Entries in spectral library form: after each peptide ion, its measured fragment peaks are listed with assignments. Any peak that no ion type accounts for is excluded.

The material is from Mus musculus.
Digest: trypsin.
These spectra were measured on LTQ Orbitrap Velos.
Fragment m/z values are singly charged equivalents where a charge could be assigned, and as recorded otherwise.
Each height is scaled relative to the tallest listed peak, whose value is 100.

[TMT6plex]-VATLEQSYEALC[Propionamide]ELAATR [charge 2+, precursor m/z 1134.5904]
230.1702=100 [cleaved tag]
329.2386=69 [b1]
301.2438=57 [a1]
400.2757=51 [b2]
501.3236=49 [b3]
2268.1736=45 [parent]
743.4510=37 [b5]
175.1191=34 [y1]
1397.6782=28 [y12]
614.4078=27 [b4]
1525.7294=27 [y13]
1018.5342=25 [y9]
871.5080=25 [b6]
531.3255=24 [y5]
1250.6465=24 [b9]
1939.9575=24 [y17]
1654.7709=20 [y14]
958.5435=19 [b7]
1868.9061=18 [y16]
1321.6855=16 [b10]
1310.6478=14 [y11]
1147.5771=13 [y10]
834.4138=13 [y7]
136.0757=12 [imm(Y)]
473.3281=11 [a3]
372.2812=10 [a2]
418.2413=9 [y4]
1508.7181=9 [y13-17]
304.0961=7 [internal-C[Propionamide]E]
586.4135=7 [a4]
276.1649=6 [y2]
347.2030=6 [y3]
417.1803=6 [internal-LC[Propionamide]E]
259.1401=6 [y2-17]
940.5336=6 [b7-18]
488.2178=5 [internal-EALC[Propionamide]]
660.3703=5 [y6]
715.4526=5 [a5]
1121.6023=5 [b8]
112.0865=4 [imm(R-17)]
483.3132=4 [b3-18]
380.1459=4 [internal-SYE]
293.1118=4 [internal-YE]
596.3945=4 [b4-18]
158.0918=4 [y1-17]
Estimated probability: 99%